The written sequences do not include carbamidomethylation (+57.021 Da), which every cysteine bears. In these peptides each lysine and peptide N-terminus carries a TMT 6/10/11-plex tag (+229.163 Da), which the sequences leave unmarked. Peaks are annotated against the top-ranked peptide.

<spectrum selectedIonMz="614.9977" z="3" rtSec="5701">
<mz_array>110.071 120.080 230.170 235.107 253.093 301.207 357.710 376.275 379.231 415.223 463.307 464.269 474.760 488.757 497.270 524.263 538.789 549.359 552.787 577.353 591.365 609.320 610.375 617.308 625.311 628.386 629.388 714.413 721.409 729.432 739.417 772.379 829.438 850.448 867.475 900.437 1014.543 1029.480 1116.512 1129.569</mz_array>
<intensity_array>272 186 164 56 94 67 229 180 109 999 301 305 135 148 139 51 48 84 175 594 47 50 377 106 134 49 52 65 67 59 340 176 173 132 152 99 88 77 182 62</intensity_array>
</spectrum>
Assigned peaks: 376.28 y1; 463.31 y2; 610.38 y3; 739.42 y4; 867.48 y5; 1014.54 y6; 1129.57 y7; 301.21 b1; 464.27 b2; 577.35 b3; 714.41 b4; 357.71 b4^2; 829.44 b5; 415.22 b5^2; 488.76 b6^2; 552.79 b7^2; 617.31 b8^2; 721.41 y4-18; 850.45 y5-17; 625.31 y8-17^2; 549.36 a3; 609.32 parent-17^3; 235.11 int. FS; 253.09 int. HD; 110.07 immonium H; 120.08 immonium F; 230.17 intact tag
Peptide call: AYIHDFQEFSK (0.99)
Calculated mass: 1841.9718 Da | Precursor error: -0.3 ppm | Taxon: Felis catus | Neutral mass: 1841.971 Da

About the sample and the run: The sample derives from Felis catus. The protease used was trypsin. Analysis was carried out on Orbitrap Fusion Lumos.